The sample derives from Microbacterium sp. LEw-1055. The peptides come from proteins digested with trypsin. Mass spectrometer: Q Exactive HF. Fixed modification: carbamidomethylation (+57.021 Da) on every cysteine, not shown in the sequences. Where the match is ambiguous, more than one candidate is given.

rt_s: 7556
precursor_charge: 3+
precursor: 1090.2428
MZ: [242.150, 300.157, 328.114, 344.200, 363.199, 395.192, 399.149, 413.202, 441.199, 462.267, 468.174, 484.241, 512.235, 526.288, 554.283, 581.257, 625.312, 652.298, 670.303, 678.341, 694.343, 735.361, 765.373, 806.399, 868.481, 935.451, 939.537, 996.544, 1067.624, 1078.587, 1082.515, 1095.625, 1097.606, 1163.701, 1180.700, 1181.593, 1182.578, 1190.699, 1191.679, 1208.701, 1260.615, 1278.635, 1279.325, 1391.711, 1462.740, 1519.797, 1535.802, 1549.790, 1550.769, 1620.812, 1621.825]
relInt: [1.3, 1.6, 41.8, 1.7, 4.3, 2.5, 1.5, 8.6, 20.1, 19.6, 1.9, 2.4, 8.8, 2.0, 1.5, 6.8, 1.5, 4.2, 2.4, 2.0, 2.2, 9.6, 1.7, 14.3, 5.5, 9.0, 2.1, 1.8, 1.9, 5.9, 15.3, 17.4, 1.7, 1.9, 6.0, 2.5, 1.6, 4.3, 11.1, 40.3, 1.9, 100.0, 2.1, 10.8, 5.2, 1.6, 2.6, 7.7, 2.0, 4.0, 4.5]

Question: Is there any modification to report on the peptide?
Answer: No, there is none to report.

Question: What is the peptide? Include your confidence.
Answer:
#1 QLLDRLEAGVLPDDIASALPVFEAGTDVSTR (prob. 0.99)

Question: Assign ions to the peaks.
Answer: 1278.635 is y12; 328.114 is int. PDD; 1208.701 is b11; 441.199 is int. LPDD; 462.267 is y4; 1095.625 is b10; 1082.515 is y10; 806.399 is y8; 1191.679 is b11-NH3; 1391.711 is y13; 735.361 is y7; 935.451 is y9; 512.235 is int. PDDIA; 1549.790 is y15; 1180.700 is a11; 1078.587 is b10-NH3; 868.481 is b7; 1462.740 is y14; 1621.825 is y16 13C; 1190.699 is b11-H2O; 363.199 is y3; 1620.812 is y16; 1535.802 is b14; 395.192 is y8-NH3²⁺; 1181.593 is y11; 939.537 is b8; 678.341 is y6; 1260.615 is y12-H2O; 1067.624 is a10; 996.544 is b9; 344.200 is int. PVF; 300.157 is int. DIA; 242.150 is b2

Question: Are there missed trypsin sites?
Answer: Yes: after R5 (1 in all).

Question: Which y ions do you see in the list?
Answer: y3, y4, y6, y7, y8, y9, y10, y11, y12, y13, y14, y15 and y16.

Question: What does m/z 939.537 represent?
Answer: The signal at m/z 939.537 is annotated b8: the first 8 residues (QLLDRLEA), charge 1+.

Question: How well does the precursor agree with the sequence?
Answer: Calculated m/z 1090.2402 implies an error of +2.4 ppm.